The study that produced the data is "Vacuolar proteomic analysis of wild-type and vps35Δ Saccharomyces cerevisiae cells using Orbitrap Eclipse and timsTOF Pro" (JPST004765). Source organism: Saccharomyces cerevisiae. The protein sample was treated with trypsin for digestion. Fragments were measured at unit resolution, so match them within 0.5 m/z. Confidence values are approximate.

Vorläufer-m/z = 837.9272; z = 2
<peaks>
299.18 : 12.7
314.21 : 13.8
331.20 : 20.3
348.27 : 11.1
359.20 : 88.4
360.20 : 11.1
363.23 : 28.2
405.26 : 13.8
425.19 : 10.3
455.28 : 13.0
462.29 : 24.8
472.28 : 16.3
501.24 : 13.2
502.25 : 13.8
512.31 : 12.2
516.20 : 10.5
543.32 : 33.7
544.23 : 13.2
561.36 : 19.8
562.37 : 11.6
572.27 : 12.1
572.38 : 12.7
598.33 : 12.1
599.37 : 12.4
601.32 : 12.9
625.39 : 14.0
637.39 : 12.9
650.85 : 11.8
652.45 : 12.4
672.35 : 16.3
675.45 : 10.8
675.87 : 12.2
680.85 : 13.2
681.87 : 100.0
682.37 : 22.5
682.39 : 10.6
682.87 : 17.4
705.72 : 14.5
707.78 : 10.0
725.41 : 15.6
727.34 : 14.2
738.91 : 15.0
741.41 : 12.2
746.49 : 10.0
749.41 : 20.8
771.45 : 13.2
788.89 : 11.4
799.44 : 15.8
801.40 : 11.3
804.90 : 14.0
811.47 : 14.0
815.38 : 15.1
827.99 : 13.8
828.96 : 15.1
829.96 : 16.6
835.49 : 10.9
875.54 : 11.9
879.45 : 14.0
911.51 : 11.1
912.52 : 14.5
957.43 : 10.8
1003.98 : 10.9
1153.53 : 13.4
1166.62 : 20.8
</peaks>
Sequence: SAAEIAEEEALVVESK
Match confidence: very strong
PTMs: none; Monoisotopic mass: 1673.8360 Da; Error: +2.3 ppm; Share of listed intensity explained: 30%; Bonds covered: 8 of 15; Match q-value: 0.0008; Source protein: SWR1-complex protein 4 (SWC4, P53201)
What each peak is:
m/z 363.23: y3 +ESK
m/z 462.29: y4 +V
m/z 561.36: y5 +V
m/z 502.25: y9²⁺
m/z 359.20: b4
m/z 472.28: b5 +I
m/z 543.32: b6 +A
m/z 672.35: b7 +E
m/z 801.40: b8 +E
m/z 912.52: b9-H2O
m/z 331.20: a4
m/z 828.96: prec-H2O²⁺
m/z 360.20: b4+i
m/z 544.23: b6+i